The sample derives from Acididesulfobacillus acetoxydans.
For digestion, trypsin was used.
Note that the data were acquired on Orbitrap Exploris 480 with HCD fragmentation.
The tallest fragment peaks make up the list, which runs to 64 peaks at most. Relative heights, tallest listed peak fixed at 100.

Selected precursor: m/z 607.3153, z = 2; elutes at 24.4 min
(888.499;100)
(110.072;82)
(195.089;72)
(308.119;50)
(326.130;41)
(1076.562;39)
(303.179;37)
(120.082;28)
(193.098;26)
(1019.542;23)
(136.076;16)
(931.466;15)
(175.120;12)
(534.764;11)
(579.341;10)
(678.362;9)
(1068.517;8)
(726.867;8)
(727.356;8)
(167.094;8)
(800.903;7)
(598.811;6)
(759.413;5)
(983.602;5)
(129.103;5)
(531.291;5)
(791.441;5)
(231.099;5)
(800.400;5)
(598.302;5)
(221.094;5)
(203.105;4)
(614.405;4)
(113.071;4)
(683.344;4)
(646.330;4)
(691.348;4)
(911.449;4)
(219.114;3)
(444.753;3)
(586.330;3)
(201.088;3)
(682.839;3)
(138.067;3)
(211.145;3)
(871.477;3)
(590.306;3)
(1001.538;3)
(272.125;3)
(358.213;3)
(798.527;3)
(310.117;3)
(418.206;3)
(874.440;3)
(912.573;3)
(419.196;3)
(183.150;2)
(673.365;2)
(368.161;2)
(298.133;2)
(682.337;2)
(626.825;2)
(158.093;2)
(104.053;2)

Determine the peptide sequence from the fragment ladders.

The uncharged mass of the precursor at m/z 607.3153 (2+) is 1212.616 Da.

Series: y; read from: C-terminus; start: water plus a proton (19.018):
y1 175.120: +156.102 = R
y ion 303.179: +128.059 = a gap that could be Q, or A + G
y ion 418.206: +115.027 = D
y ion 531.291: +113.085 = L/I
y ion 678.362: +147.071 = F
y ion 791.441: +113.079 = L/I
y ion 888.499: +97.058 = P
y ion 1019.542: +131.043 = M
y ion 1076.562: +57.020 = G
What is left from the last y ion to MH+: 137.06 = H

Start at 1.007 (a proton) and follow the b series from the N-terminus:
b2 195.089: +194.082 = a gap that could be G + H
b3 326.130: +131.041 = M
b ion 683.344: +357.214 = an open gap
b ion 911.449: +228.105 = a gap that could be D + L/I, or E + V, or M + P, or N + N
The whole peptide (MH+ - H2O) lies 284.16 above the last b ion, matching a gap that could be Q + R

Putting the steps together: HGMPLFLD{128.059}R. This is not a full sequence. Any L could be I.

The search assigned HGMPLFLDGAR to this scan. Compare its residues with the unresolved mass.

GA weighs 128.059, for the gap of 128.059.
Calculated mass 1212.607 Da; observed 1212.616 Da.

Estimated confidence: high
Peak assignments:
- 888.499: y8
- 110.072: immonium H
- 195.089: b2
- 308.119: b3-18
- 326.130: b3
- 1076.562: y10
- 303.179: y3
- 120.082: immonium F
- 1019.542: y9
- 175.120: y1
- 678.362: y6
- 167.094: a2
- 531.291: y5
- 791.441: y7
- 683.344: b6
- 911.449: b8
- 444.753: y8^2
- 586.330: int. PLFLD
- 211.145: int. PL
- 871.477: y8-17
- 1001.538: y9-18
- 358.213: int. PLF
- 418.206: y4
- 183.150: int. PL-28
- 298.133: a3
- 158.093: y1-17
- 104.053: immonium M
Likely co-fragmented peptide: GYFAEALHGDLSQQQR (3+), giving b2 221.094, b3 368.161, y5 646.330, y6 759.413, y7 874.440, y8 931.466, y9 1068.517